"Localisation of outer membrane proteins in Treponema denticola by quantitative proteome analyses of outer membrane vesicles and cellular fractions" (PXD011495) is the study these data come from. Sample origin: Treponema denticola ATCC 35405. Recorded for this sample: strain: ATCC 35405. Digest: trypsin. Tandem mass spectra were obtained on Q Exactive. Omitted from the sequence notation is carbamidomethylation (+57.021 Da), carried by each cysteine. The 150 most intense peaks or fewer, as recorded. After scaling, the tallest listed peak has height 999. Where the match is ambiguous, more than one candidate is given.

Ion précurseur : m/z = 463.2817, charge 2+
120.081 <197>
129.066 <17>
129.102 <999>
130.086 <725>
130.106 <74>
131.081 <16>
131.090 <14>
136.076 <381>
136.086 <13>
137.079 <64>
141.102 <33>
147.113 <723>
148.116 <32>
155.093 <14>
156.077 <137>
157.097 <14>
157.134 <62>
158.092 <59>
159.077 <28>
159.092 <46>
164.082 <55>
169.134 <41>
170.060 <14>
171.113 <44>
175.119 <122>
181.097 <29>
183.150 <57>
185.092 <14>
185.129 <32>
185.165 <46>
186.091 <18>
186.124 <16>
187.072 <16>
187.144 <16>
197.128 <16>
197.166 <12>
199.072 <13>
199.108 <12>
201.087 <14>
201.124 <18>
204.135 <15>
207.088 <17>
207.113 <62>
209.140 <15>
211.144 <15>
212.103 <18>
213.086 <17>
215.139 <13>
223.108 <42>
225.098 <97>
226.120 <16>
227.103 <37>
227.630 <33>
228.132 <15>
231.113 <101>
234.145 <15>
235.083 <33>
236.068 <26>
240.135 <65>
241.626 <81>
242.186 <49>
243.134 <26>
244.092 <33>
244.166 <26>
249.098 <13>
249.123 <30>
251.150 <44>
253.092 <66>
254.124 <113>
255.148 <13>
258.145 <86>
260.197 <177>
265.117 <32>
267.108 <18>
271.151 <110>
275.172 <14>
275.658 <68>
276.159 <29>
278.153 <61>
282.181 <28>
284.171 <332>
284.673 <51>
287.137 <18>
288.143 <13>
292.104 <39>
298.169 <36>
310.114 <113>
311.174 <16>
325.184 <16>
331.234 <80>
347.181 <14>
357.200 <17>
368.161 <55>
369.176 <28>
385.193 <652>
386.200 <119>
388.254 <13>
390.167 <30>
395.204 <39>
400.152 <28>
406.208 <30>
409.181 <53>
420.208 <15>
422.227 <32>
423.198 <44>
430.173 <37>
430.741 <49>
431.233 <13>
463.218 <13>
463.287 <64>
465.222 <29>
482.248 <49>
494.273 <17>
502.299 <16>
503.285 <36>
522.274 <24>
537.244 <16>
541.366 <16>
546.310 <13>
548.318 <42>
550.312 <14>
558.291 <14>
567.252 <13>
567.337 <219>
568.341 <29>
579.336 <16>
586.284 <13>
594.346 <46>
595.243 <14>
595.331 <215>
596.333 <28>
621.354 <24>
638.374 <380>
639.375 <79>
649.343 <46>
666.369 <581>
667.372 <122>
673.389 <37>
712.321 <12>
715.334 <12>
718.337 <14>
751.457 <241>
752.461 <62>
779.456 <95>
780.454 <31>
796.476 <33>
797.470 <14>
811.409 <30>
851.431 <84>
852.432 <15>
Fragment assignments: 147.113 is y1 +K | 260.197 is y2 +L | 331.234 is y3 +A | 541.366 is y5 +PI | 271.151 is b2 +NR | 385.193 is b3 +N | 482.248 is b4 +P | 241.626 is b4²⁺ | 595.331 is b5 +I | 298.169 is b5²⁺ | 666.369 is b6 +A | 779.456 is b7 +L | 129.102 is y1-H2O | 130.086 is y1-NH3 | 242.186 is y2-H2O | 254.124 is b2-NH3 | 465.222 is b4-NH3 | 649.343 is b6-NH3 | 357.200 is a3 | 567.337 is a5 | 638.374 is a6 | 751.457 is a7 | 282.181 is int(PIA) | 130.106 is y1-H2O iso1 | 131.090 is y1-NH3 iso1 | 148.116 is y1 iso1 | 386.200 is b3 iso1 | 568.341 is a5 iso1 | 596.333 is b5 iso1 | 639.375 is a6 iso1 | 667.372 is b6 iso1 | 752.461 is a7 iso1 | 780.454 is b7 iso1
Potential peptides:
1. NRNPIALK (99%)
Formula: C40H72N14O11; Calculated mass: 924.5505 Da; Explained intensity: 58%; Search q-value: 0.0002; From protein: TPR domain protein (TDE_1264, Q73N91); Residues: 244-251; Order taken from the database: N1-R2